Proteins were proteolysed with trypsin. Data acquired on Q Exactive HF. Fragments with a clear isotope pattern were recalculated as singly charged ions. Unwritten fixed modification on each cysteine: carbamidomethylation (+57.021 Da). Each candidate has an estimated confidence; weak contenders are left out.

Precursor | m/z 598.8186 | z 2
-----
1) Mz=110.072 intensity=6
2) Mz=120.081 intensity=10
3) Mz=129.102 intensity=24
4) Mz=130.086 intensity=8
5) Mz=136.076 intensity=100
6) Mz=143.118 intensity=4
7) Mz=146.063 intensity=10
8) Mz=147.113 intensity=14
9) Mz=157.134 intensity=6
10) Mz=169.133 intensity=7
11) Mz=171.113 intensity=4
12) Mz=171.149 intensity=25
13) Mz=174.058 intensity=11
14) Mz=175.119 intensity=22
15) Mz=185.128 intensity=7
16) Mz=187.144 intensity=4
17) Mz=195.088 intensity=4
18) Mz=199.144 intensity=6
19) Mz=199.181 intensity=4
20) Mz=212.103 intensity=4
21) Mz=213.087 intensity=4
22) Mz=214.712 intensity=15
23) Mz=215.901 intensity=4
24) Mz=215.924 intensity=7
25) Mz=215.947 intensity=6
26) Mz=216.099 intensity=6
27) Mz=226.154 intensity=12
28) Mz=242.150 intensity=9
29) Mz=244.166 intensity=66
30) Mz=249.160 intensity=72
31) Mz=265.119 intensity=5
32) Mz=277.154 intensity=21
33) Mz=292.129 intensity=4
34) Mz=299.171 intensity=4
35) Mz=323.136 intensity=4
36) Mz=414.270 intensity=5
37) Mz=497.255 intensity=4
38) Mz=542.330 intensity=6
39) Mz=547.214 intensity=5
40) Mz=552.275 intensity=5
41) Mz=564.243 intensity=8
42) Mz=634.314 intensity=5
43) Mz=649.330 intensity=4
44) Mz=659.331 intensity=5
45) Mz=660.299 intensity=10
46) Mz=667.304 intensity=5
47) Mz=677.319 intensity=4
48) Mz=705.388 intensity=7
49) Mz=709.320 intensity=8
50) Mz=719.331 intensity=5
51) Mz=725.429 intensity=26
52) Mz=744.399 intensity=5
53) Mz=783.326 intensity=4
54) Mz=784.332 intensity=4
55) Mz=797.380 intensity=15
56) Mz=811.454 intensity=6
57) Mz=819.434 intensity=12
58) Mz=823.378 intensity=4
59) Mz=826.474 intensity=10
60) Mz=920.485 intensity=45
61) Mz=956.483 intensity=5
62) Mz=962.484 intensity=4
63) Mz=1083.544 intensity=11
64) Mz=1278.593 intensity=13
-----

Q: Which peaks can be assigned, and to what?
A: 136.08: immonium Y, 249.16: a2, 244.17: y2, 920.49: y8, 129.10: y1-18, 277.15: b2, 147.11: y1, 226.15: y2-18, 819.43: y7, 1083.54: y9, 130.09: y1-17, 705.39: y6, 542.33: y5, 216.10: int(TN), 414.27: y4, 265.12: int(YT), 171.11: int(GI), 143.12: int(GI-28), 292.13: int(YQ), 299.17: int(QGI)

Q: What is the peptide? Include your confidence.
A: IYTNYQGIPK
How sure: confident